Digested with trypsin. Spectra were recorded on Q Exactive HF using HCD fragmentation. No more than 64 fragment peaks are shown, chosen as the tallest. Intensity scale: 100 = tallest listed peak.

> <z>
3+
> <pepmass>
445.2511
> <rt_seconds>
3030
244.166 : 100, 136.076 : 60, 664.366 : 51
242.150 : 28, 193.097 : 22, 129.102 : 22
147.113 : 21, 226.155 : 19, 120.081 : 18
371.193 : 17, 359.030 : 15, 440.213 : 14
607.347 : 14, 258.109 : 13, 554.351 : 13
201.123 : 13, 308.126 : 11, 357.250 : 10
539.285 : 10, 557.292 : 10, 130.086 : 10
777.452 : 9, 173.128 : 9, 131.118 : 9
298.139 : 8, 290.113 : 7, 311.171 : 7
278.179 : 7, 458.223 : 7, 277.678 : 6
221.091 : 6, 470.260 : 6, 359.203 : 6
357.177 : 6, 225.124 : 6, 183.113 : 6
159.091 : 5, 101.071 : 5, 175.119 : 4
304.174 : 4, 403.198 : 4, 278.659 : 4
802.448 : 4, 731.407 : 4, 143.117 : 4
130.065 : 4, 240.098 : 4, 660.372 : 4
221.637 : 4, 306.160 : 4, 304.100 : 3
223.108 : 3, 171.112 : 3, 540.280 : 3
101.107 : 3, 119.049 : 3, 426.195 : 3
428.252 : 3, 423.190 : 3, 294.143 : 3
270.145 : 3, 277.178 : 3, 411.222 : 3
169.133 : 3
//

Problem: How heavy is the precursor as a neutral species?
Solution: It is 1332.731 Da, since (m/z − 1.00728) × 3 gives that value.

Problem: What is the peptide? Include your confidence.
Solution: LQEVSLGYSLPK, 99%

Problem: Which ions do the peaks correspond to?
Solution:
Imm-Q 101.07
Imm-K 101.11
y1-18 129.10
y1-17 130.09
Imm-Y 136.08
int LG-28 143.12
y1 147.11
int LG 171.11
int SL-28 173.13
int SL-18 183.11
int GY-28 193.10
int SL 201.12
int GY 221.09
b2-17 225.12
y2-18 226.16
int QE-18 240.10
b2 242.15
y2 244.17
int QE 258.11
int GYS-18 290.11
y5^2+ 304.17
int GYS 308.13
int QEV 357.18
y3 357.25
b3 371.19
b4 470.26
b5-18 539.29
b5 557.29
y5 607.35
y6 664.37
y7 777.45